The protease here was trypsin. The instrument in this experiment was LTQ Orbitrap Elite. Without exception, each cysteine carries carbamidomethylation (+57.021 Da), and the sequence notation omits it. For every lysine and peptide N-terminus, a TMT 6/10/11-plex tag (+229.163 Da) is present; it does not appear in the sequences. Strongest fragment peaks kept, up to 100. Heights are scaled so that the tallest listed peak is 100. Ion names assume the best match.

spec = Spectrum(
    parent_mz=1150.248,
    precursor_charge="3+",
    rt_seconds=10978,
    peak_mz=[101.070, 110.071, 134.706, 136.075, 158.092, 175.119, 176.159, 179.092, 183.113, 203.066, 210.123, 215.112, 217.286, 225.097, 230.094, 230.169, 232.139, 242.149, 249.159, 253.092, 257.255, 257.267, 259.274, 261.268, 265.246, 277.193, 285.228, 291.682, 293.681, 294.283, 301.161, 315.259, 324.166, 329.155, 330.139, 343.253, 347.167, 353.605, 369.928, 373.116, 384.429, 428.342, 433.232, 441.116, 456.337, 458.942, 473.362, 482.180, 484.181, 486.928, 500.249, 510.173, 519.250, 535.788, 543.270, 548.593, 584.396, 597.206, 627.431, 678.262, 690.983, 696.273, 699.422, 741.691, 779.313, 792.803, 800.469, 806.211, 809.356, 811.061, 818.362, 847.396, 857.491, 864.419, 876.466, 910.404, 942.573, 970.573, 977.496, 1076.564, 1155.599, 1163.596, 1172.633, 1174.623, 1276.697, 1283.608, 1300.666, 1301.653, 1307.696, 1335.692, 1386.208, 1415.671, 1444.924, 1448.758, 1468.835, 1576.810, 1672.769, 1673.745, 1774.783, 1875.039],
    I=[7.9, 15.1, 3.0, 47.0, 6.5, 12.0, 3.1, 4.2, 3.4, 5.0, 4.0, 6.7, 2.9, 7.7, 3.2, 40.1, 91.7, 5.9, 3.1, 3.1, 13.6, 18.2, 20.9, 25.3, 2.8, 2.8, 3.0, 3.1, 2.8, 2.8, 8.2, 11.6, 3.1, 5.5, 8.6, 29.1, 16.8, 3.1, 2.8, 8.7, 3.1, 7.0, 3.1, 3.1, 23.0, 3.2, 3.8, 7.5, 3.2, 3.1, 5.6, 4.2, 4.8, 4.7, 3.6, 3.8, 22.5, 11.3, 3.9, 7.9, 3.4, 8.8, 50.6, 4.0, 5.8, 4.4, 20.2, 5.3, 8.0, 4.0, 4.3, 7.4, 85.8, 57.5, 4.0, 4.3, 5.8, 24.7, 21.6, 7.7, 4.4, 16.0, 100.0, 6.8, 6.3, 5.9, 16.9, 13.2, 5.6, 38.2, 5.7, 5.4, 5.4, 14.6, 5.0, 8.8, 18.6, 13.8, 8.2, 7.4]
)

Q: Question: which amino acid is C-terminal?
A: It is arginine (R).

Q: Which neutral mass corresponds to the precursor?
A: The calculation (m/z − 1.00728) × 3 returns 3447.722 Da.

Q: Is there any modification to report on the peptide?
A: Yes. Mods: deamidation on N27.

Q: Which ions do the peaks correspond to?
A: 175.119 [y1+] | 232.139 [y2+] | 347.167 [y3+] | 519.250 [y5+] | 864.419 [y8+] | 977.496 [y9+] | 1076.564 [y10+] | 1163.596 [y11+] | 1300.666 [y12+] | 1672.769 [y15+] | 343.253 [b1+] | 456.337 [b2+] | 584.396 [b3+] | 699.422 [b4+] | 800.469 [b5+] | 857.491 [b6+] | 970.573 [b7+] | 1172.633 [b9+] | 1335.692 [b10+] | 158.092 [y1-NH3+] | 215.112 [y2-NH3+] | 329.155 [y3-H2O+] | 330.139 [y3-NH3+] | 847.396 [y8-NH3+] | 1155.599 [b9-NH3+] | 315.259 [a1+] | 428.342 [a2+] | 942.573 [a7+] | 1307.696 [a10+] | 203.066 [internal-SD] | 225.097 [internal-HS] | 242.149 [internal-LQ] | 253.092 [internal-DH] | 324.166 [internal-HSV] | 373.116 [internal-PCD] | 510.173 [internal-PCDH] | 597.206 [internal-PCDHS] | 696.273 [internal-PCDHSV] | 101.070 [Imm-Q] | 110.071 [Imm-H] | 136.075 [Imm-Y] | 230.169 [whole tag]

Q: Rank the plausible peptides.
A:
1) LLQDTGISDYLQVTPCDHSVLPFTTAN[+0.9840]GR | 99%

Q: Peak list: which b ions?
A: b1, b2, b3, b4, b5, b6, b7, b9 and b10.

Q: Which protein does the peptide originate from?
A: SAP domain-containing protein (MGAL_10B004716, A0A8B6E8K0), residues 3141 to 3169.

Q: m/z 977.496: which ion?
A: The peak at m/z 977.496 comes from y9+, that is, the last 9 residues (LPFTTANGR), charge 1+.

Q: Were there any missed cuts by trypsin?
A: No missed cleavages.